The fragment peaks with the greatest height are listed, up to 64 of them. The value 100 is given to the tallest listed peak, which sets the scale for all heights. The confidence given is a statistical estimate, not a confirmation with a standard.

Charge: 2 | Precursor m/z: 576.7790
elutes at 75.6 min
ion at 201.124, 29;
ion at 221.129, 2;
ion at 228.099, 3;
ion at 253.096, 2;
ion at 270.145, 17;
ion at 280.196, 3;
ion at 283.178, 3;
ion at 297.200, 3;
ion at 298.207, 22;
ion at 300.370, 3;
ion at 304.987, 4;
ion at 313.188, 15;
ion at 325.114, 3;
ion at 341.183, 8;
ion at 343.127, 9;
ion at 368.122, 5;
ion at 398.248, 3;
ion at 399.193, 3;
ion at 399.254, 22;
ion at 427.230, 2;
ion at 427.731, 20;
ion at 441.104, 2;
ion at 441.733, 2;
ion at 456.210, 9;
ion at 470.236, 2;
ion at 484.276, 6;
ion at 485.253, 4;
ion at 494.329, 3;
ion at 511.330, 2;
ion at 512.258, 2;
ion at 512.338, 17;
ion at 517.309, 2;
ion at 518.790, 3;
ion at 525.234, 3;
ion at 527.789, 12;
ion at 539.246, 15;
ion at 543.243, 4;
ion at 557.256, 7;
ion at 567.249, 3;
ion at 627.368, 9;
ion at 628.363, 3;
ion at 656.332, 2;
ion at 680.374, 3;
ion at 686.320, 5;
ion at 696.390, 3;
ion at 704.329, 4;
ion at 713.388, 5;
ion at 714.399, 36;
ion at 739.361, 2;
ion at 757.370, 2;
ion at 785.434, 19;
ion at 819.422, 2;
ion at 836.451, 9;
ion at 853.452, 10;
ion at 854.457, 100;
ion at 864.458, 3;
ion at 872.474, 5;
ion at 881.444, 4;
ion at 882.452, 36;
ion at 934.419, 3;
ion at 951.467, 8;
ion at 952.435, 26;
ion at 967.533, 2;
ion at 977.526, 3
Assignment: SIS[Phospho]ASDLTFK[Label:2H(4)]
Estimated confidence: firm
Modifications: phosphorylation on S3 and a SILAC label on K10 | Chemical formula: C47H74[2H]4N11O20P | Calculated mass: 1151.5413 Da | Mass error: +1.8 ppm | Matched intensity: 64% | Cleavages seen: 7 of 9 | From protein: Coiled-coil domain-containing protein 18 (CCDC18, Q5T9S5) | Location: 1353-1362 | Taxon: Homo sapiens | Observed mass: 1151.543 Da | Order taken from the database: S1-I2, F9-K10
Annotation: 201.124 (b2) | 270.145 (b3-H3PO4) | 280.196 (y2-H2O) | 298.207 (y2) | 341.183 (b4-H3PO4) | 368.122 (b3) | 399.254 (y3) | 427.731 (y8-H3PO4 2+) | 441.104 (S[Phospho]ASD internal) | 484.276 (y9-H3PO4 2+) | 494.329 (y4-H2O) | 512.338 (y4) | 527.789 (precursor-H3PO4 2+) | 543.243 (b6-H3PO4) | 627.368 (y5) | 656.332 (b7-H3PO4) | 696.390 (y6-H2O) | 714.399 (y6) | 757.370 (b8-H3PO4) | 785.434 (y7) | 854.457 (y8-H3PO4) | 934.419 (y8-H2O) | 952.435 (y8) | 967.533 (y9-H3PO4)

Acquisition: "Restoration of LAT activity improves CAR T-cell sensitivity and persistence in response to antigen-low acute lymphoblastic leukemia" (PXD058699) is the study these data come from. Species sampled: Homo sapiens. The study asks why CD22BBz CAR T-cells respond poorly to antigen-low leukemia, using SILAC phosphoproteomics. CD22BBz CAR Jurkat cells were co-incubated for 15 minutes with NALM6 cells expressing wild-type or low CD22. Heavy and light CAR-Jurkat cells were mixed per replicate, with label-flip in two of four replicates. Sample conditions: strain: Jurkat (CD22BBz CAR clone) co-incubated with NALM6; material: cells; time: 15 min co-incubation; extract: phosphopeptides (TiO2 and Fe-NTA enrichment); fraction: high pH fraction 6. The peptides result from digestion with trypsin. MS2 spectra: HCD, acquired on Q Exactive HF-X.